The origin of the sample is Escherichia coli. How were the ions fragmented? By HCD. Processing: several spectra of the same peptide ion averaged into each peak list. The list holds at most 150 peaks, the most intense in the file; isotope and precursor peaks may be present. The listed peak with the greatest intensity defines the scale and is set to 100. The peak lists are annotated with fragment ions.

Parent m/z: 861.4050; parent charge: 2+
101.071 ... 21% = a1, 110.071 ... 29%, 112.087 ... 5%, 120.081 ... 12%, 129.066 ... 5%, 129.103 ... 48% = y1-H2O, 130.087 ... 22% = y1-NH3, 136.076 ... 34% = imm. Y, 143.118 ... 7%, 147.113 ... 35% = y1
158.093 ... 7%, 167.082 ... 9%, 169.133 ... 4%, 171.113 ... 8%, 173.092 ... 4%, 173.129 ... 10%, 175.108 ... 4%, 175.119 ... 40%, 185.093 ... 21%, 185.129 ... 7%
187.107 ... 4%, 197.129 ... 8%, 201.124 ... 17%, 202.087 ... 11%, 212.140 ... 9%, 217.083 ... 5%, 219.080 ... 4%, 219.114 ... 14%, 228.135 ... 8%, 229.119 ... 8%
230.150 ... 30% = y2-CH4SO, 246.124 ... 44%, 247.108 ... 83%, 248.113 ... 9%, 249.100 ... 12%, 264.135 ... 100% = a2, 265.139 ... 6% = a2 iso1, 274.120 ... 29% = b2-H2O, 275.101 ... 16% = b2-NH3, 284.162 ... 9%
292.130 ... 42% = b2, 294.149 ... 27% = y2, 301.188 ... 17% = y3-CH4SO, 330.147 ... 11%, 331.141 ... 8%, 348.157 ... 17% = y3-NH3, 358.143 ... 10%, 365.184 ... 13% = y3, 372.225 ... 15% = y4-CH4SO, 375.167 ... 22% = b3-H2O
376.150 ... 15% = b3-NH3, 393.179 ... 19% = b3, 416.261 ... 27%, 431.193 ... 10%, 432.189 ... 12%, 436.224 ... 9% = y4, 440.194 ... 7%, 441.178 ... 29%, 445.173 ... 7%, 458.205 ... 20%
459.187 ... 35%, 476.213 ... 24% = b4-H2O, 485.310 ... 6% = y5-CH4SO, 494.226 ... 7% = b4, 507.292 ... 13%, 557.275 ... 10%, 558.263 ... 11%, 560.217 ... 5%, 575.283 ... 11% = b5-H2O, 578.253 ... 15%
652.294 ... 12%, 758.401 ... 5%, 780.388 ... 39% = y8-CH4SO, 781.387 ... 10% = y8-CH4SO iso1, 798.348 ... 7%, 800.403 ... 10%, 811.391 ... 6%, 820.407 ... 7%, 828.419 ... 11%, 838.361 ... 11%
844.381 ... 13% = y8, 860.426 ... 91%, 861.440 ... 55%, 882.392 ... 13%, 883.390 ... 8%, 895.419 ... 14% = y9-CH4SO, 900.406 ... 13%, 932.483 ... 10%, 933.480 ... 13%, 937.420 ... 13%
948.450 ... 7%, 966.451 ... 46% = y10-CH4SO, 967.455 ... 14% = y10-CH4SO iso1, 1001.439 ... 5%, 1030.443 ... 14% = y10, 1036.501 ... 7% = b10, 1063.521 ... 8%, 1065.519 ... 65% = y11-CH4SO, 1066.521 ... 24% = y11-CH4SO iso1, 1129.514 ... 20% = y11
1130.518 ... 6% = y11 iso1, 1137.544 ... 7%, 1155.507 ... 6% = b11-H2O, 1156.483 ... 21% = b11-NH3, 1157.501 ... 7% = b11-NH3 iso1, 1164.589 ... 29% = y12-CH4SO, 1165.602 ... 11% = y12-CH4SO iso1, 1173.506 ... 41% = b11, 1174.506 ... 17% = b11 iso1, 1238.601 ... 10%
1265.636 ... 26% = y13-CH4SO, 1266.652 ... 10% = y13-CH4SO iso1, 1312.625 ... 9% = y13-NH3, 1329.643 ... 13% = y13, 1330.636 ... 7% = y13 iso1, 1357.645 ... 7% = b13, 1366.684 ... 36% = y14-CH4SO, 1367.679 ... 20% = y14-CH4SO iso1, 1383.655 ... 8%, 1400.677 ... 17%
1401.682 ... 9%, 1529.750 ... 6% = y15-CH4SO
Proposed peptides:
#1 QYTTVVADTGDIAAM(ox)K with a sodium ion in place of a proton (+21.982 Da) (unlocalised) (confidence 99%)